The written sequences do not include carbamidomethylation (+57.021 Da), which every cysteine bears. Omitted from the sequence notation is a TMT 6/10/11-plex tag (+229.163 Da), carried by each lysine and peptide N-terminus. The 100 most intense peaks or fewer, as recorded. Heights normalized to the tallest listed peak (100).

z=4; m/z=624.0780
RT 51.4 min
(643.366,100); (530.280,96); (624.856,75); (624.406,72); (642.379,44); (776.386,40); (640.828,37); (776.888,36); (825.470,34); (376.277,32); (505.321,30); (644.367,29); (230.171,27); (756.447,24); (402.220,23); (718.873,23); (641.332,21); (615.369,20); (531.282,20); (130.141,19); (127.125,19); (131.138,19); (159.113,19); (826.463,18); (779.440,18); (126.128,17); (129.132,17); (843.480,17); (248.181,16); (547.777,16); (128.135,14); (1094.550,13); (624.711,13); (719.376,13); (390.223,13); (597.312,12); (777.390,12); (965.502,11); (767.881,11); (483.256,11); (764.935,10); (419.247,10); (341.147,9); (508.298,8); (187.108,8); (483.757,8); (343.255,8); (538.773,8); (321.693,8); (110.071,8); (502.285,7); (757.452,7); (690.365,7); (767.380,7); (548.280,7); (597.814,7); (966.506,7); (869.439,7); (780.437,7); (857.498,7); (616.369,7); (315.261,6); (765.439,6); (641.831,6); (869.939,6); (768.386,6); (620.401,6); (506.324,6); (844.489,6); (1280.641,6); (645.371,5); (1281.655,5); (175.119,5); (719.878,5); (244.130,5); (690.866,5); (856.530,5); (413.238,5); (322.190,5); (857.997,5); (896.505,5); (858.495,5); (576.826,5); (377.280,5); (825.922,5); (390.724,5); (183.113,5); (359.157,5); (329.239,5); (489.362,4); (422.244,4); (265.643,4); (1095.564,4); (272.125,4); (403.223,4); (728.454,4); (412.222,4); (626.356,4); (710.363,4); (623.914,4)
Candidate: GDQLLSVN(+0.98)GVSVEGEHHEK [firm, 99%]
Explained intensity: 76%
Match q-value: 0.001
Observed mass: 2492.283 Da
Order not shown by the fragments: G1-D2, G14-E15
Fragment annotation: 376.277 (y1), 505.321 (y2), 642.379 (y3), 321.693 (y3++), 779.440 (y4), 390.223 (y4++), 965.502 (y6), 483.256 (y6++), 1094.550 (y7), 547.777 (y7++), 597.312 (y8++), 1280.641 (y9), 640.828 (y9++), 690.365 (y10++), 718.873 (y11++), 776.386 (y12++), 825.922 (y13++), 869.439 (y14++), 402.220 (b2), 530.280 (b3), 643.366 (b4), 756.447 (b5), 843.480 (b6), 538.773 (y7-H2O++), 710.363 (y11-NH3++), 767.380 (y12-H2O++), 825.470 (b6-H2O), 502.285 (a3), 615.369 (a4), 728.454 (a5), 159.113 (internal-SV-CO), 187.108 (internal-SV), 244.130 (internal-GVS), 272.125 (internal-VN(+0.98)G), 359.157 (internal-SVN(+0.98)G), 110.071 (Imm-H), 230.171 (cleaved tag), 126.128 (reporter ion), 127.125 (reporter ion), 128.135 (reporter ion), 129.132 (reporter ion), 130.141 (reporter ion), 131.138 (reporter ion), 377.280 (y1 13C), 390.724 (y4++ 13C), 403.223 (b2 13C), 483.757 (y6++ 13C), 506.324 (y2 13C), 531.282 (b3 13C), 548.280 (y7++ 13C), 597.814 (y8++ 13C), 616.369 (a4 13C), 641.332 (y9++ 13C), 641.831 (y9++ 13C2), 644.367 (b4 13C), 645.371 (b4 13C2), 690.866 (y10++ 13C), 719.376 (y11++ 13C), 719.878 (y11++ 13C2), 757.452 (b5 13C), 767.881 (y12-H2O++ 13C), 768.386 (y12-H2O++ 13C2), 776.888 (y12++ 13C), 777.390 (y12++ 13C2), 780.437 (y4 13C), 844.489 (b6 13C), 869.939 (y14++ 13C), 966.506 (y6 13C), 1281.655 (y9 13C)

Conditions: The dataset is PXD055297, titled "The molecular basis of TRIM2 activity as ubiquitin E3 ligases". Species listed for the study: Homo sapiens and Mus musculus. Experimental condition: method: TMT isobaric labelling, high pH reversed-phase fractionation, nanoLC-MS/MS DDA; fraction: fraction 7. Digestion was done with trypsin. Ion dissociation was performed by HCD.